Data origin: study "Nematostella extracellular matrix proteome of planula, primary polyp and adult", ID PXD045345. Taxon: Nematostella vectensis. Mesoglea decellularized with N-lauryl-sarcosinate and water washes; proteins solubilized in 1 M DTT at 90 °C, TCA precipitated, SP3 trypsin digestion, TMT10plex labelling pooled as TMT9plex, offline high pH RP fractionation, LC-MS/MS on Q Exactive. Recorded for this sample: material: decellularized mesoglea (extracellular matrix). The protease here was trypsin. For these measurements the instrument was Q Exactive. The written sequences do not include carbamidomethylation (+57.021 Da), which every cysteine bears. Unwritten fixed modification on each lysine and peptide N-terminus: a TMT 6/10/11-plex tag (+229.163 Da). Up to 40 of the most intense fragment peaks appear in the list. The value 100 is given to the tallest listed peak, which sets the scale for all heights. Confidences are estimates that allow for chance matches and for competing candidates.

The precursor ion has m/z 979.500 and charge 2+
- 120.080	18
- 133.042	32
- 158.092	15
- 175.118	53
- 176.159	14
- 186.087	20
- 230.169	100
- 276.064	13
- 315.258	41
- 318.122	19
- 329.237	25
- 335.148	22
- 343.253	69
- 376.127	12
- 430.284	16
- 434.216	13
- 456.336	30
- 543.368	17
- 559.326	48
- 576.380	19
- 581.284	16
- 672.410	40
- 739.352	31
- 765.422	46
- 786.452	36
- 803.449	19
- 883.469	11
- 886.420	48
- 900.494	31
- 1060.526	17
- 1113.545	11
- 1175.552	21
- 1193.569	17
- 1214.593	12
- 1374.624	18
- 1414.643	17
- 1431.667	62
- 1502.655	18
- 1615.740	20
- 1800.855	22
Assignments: intact tag (230.169) | b1 (343.253) | y1 (175.118) | y7 (765.422) | a1 (315.258) | b2 (456.336) | b9-H2O (1175.552) | y15 (1615.740) | b5 (803.449) | immonium F (120.080) | y14 (1502.655) | b8-H2O (1060.526) | b9 (1193.569) | b3 (543.368) | y1-NH3 (158.092)
Candidates, best first:
- IISMEMGSDIGSVFSR (prob. 90%)
Chemical formula: C81[13C]4H141N20[15N]O27S2; Calculated mass: 1956.9852 Da; Share of listed intensity explained: 45%; Backbone bonds with an ion: 6 of 15; Precursor neutral mass: 1956.985 Da; Residues the ladder does not order: M4-E5, M6-D9, I10-S15